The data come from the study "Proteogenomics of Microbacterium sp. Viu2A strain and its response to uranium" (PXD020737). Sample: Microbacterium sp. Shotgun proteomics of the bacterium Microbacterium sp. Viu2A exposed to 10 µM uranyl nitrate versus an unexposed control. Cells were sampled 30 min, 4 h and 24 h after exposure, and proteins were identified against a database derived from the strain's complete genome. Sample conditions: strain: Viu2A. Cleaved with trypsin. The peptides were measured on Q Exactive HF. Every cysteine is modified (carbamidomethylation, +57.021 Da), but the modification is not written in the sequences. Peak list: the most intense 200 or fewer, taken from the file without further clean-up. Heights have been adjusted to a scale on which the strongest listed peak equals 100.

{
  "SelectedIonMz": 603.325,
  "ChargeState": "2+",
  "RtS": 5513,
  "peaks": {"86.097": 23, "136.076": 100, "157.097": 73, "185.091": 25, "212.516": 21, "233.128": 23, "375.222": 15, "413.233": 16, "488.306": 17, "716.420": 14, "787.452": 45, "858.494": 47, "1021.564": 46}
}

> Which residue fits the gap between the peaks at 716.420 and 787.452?
The gap equals 71.032 and corresponds to alanine (A), which has a residue mass of 71.037.

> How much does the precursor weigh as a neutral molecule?
From (m/z − 1.00728) × 2 we get 1204.635 Da.

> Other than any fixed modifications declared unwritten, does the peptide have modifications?
The answer is no.

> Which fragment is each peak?
375.22  y3+
488.31  y4+
716.42  y6+
787.45  y7+
858.49  y8+
185.09  b2+
157.10  a2+
86.10  imm(L/I)
136.08  imm(Y)

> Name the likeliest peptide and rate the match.
1. SPYAALDLLDK [99%]

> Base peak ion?
Ion: imm(Y). m/z: 136.076. Corresponds to the immonium ion of tyrosine.

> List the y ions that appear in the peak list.
y3, y4, y6, y7 and y8.

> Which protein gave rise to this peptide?
3-hydroxyacyl-CoA dehydrogenase (MLI01_19590, A0A4Y4B9V7, Microbacterium maritypicum), residues 280 to 290; the same sequence is also encoded elsewhere (other genes: 3).

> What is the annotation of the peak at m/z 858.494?
At m/z 858.494 the ion is y8+, which denotes the last 8 residues (AALDLLDK), charge 1+.